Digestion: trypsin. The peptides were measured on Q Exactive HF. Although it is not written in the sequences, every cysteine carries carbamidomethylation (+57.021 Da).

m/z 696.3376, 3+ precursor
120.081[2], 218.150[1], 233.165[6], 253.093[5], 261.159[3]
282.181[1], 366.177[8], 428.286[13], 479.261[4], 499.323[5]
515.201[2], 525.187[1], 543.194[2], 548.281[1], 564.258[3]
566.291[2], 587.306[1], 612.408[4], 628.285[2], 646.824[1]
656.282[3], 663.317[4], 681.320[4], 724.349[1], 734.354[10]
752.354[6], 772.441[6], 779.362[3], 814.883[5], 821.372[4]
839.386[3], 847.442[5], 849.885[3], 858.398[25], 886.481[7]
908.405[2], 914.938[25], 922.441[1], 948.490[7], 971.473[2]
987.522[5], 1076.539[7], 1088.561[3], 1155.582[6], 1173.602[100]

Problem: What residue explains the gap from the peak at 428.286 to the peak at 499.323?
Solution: Measured gap 71.037 versus residue mass 71.037: a match to alanine (A).

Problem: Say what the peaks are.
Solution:
* 218.150 = y2
* 428.286 = y4
* 499.323 = y5
* 612.408 = y6
* 772.441 = y7
* 886.481 = y8
* 987.522 = y9
* 253.093 = b2
* 366.177 = b3
* 479.261 = b4
* 566.291 = b5
* 681.320 = b6
* 752.354 = b7
* 839.386 = b8
* 548.281 = b5-H2O
* 734.354 = b7-H2O
* 821.372 = b8-H2O
* 282.181 = internal-LAP

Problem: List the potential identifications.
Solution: DHIISN[Deamidated]ASCTTNCLAPLAK - confident

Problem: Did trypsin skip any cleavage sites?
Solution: No missed sites.

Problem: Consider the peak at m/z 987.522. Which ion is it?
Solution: mz=987.522; ion=y9; description=the last 9 residues (TNCLAPLAK), charge 1+